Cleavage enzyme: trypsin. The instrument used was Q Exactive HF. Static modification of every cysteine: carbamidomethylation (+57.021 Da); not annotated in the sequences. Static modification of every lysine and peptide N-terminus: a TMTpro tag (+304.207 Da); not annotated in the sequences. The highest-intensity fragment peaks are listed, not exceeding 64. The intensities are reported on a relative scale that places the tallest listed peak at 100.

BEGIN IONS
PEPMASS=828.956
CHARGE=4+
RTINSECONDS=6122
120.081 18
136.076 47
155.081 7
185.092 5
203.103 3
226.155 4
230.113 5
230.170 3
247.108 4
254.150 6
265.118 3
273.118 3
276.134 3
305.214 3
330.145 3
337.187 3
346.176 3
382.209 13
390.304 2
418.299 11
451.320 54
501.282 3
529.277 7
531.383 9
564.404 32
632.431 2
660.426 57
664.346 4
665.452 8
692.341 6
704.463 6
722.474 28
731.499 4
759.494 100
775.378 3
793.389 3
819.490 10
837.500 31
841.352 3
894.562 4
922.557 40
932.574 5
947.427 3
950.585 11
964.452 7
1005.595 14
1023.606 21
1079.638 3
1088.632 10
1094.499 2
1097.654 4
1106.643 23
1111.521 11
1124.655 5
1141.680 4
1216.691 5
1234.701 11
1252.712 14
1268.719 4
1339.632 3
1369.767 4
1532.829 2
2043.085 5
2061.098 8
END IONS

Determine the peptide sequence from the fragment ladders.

The neutral mass is 3311.795 Da for the 4+ precursor at m/z 828.956.

Here is the y series, read from the C-terminus and starting from water plus a proton (19.018):
y1 451.320: +432.302 = K(+304.21)
y2 564.404: +113.084 = L/I
y3 665.452: +101.048 = T
y4 722.474: +57.022 = G
y5 837.500: +115.026 = D
y6 950.585: +113.085 = L/I
y7 1097.654: +147.069 = F
y9 1268.719: +171.065 = a gap consistent with G + N
y10 1369.767: +101.048 = T
y11 1532.829: +163.062 = Y
y ion 2061.098: +528.269 = a gap, not read here
Interval from the last y ion to the full peptide (MH+): 1251.70 = a gap, not read here

The b-ion series, read from the N-terminus, with a start of 1.007 (one proton):
b1 418.299: +417.292 = L/I with the terminal +304.21
b2 531.383: +113.084 = L/I
b3 660.426: +129.043 = E
b4 759.494: +99.068 = V
b5 922.557: +163.063 = Y
b6 1023.606: +101.049 = T
b7 1124.655: +101.049 = T
b8 1252.712: +128.057 = Q

Putting the steps together: LLEVYTTQ[528.269]YT[171.065]FLDGTLK. This is not a full sequence. I and L are not distinguished.

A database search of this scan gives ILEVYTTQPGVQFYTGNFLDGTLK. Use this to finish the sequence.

The gap of 528.269 is PGVQF, calculated 528.270.
The gap of 171.065 is GN, calculated 171.064.
The whole peptide comes to 3311.794 Da, against 3311.795 measured.

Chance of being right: 99%
Fragment annotation: 451.320 = y1, 564.404 = y2, 665.452 = y3, 722.474 = y4, 837.500 = y5, 950.585 = y6, 1097.654 = y7, 1268.719 = y9, 1369.767 = y10, 1532.829 = y11, 2061.098 = y16, 418.299 = b1, 531.383 = b2, 660.426 = b3, 759.494 = b4, 922.557 = b5, 1023.606 = b6, 1124.655 = b7, 1252.712 = b8, 704.463 = y4-H2O, 819.490 = y5-H2O, 932.574 = y6-H2O, 1079.638 = y7-H2O, 2043.085 = y16-H2O, 1005.595 = b6-H2O, 1106.643 = b7-H2O, 1234.701 = b8-H2O, 390.304 = a1, 632.431 = a3, 731.499 = a4, 894.562 = a5, 155.081 = int. PG, 185.092 = int. TT-H2O, 203.103 = int. TT, 230.113 = int. TQ, 247.108 = int. YT-H2O, 254.150 = int. PGV, 265.118 = int. YT, 273.118 = int. TGN, 276.134 = int. QF, 382.209 = int. QPGV, 529.277 = int. PGVQF, 692.341 = int. PGVQFY, 120.081 = F immonium, 136.076 = Y immonium, 305.214 = cleaved tag